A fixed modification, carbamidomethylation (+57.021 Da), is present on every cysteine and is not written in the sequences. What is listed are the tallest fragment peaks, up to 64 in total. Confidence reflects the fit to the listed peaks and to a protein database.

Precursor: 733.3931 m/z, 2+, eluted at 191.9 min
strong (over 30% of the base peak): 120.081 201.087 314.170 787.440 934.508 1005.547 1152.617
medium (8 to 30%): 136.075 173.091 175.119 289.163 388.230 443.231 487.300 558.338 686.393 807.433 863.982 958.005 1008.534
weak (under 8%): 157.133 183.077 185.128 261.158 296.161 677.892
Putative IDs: {"EALFAFTQAVVNR": "99%"}
PTMs: none; Molecular formula: C67H104N18O19; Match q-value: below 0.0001; Taxon: Pseudomonas putida; Precursor neutral mass: 1464.772 Da; Order taken from the database: E1-A2
Fragment assignments: y1 175.119; y2 289.163; y3 388.230; y4 487.300; y5 558.338; y6 686.393; y7 787.440; y8 934.508; y9 1005.547; y10 1152.617; b2 201.087; b3 314.170; b2-18 183.077; b3-18 296.161; b4-18 443.231; a2 173.091; int AL-28 157.133; int AL 185.128; int LF 261.158; imm. F 120.081

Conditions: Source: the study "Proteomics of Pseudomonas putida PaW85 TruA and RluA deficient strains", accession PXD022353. The specimen is from Pseudomonas putida KT2440. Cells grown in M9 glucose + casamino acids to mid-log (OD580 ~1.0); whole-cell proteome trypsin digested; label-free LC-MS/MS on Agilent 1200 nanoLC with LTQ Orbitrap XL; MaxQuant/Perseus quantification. Conditions of this sample: strain: PaW85 (KT2440 isogenic); material: whole cells; genotype: wild type; medium: M9 glucose + casamino acids; time: mid-log phase. Digestion of the proteins employed trypsin. Acquisition was done on LTQ Orbitrap XL.